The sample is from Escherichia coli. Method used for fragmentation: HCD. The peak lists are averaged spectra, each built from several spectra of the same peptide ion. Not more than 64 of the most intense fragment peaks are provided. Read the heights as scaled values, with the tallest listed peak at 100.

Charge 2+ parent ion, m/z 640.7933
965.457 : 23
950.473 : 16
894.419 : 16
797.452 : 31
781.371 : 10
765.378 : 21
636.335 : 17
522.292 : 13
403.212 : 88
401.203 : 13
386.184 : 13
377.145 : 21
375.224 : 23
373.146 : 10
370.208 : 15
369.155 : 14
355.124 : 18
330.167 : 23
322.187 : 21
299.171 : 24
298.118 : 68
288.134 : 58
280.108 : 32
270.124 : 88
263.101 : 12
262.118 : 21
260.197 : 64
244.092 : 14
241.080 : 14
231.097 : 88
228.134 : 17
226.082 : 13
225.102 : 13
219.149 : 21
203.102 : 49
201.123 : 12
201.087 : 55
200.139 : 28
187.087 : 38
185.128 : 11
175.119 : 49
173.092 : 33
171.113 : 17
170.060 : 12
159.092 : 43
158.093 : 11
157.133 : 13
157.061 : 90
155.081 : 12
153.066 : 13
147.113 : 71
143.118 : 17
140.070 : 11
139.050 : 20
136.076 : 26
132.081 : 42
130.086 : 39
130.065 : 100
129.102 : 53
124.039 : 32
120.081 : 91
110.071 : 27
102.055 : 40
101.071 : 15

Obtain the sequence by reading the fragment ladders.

For the precursor at m/z 640.7933 in charge state 2+, the neutral mass is 1279.572 Da.

y series read C-terminus first; origin at water plus a proton (19.018):
y1 147.113: +128.095 = K
y2 260.197: +113.084 = L/I
y3 375.224: +115.027 = D
y4 522.292: +147.068 = F
y5 636.335: +114.043 = N
y6 765.378: +129.043 = E
y7 894.419: +129.041 = E
y8 965.457: +71.038 = A
Between the last y ion and the whole peptide (MH+): 315.12 = a gap consistent with E + W

Partial sequence: (315.12 Da)AEENFDLK. I and L are not distinguished.

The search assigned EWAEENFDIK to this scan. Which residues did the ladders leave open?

Gap 315.12 -> EW (315.122)
Peptide mass: 1279.572 Da (calculated).

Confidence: firm, 99%
Fragment annotation: 120.08 -> Imm-F | 147.11 -> y1 | 298.12 -> b2-H2O | 260.20 -> y2 | 288.13 -> a2 | 129.10 -> y1-H2O | 159.09 -> Imm-W | 102.06 -> a1 | 130.09 -> y1-NH3 | 965.46 -> y8 | 375.22 -> y3 | 765.38 -> y6 | 377.15 -> NFD internal | 636.34 -> y5 | 894.42 -> y7 | 369.16 -> b3-H2O | 522.29 -> y4